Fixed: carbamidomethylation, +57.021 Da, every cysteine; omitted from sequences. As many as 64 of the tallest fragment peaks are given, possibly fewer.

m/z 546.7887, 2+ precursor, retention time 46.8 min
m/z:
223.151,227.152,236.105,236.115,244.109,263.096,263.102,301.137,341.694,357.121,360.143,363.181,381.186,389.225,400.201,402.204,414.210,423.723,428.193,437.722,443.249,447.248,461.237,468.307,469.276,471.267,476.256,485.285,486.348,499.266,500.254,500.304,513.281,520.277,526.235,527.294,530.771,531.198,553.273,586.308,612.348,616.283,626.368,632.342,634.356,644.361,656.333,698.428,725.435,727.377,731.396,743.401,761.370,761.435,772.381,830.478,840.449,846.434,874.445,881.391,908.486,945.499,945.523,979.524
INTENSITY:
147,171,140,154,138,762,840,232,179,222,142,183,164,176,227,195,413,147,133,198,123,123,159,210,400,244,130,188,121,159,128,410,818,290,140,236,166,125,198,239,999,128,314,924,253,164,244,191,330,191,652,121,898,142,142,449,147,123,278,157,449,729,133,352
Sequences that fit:
1. FDVVYHLLS - 99%
Formula: C53H77N11O14
Calculated monoisotopic mass: 1091.5651 Da
Share of listed intensity explained: 42%
Source protein: NADH-quinone oxidoreductase subunit C (nuoC, Q9A6X2)
Position in protein: 71-79
What each peak is: y4 469.276 | y5 632.342 | y6 731.396 | y7 830.478 | y8 945.499 | b2 263.102 | b4 461.237 | b6 761.370 | b6^2 381.186 | b7 874.445 | b7^2 437.722 | int. VYH 400.201 | int. YHL 414.210 | int. VVYH 499.266 | int. VYHL 513.281 | int. YHLL 527.294

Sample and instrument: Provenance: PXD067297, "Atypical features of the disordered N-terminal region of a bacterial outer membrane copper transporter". Source species: Caulobacter vibrioides NA1000. Enzymatic digestion was performed using trypsin. Source instrument: timsTOF Pro.